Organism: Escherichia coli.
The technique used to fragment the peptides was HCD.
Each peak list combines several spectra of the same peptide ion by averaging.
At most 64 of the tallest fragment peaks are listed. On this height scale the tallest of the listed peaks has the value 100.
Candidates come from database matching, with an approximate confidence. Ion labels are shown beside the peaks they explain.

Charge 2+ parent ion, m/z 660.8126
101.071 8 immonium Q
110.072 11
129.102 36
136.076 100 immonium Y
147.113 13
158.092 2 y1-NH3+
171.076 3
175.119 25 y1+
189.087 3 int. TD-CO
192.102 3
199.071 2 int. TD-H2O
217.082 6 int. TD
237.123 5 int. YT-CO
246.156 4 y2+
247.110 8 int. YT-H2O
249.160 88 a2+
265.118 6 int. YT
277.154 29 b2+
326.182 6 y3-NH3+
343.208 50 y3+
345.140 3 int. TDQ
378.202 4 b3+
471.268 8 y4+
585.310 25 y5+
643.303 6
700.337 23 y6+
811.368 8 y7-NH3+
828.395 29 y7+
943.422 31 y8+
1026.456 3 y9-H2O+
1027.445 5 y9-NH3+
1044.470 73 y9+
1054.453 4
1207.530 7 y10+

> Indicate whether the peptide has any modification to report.
No, none.

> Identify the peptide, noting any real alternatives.
LYTDQDNQPAR, secure

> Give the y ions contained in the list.
y1, y2, y3, y4, y5, y6, y7, y8, y9 and y10.

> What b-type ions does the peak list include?
b2 and b3.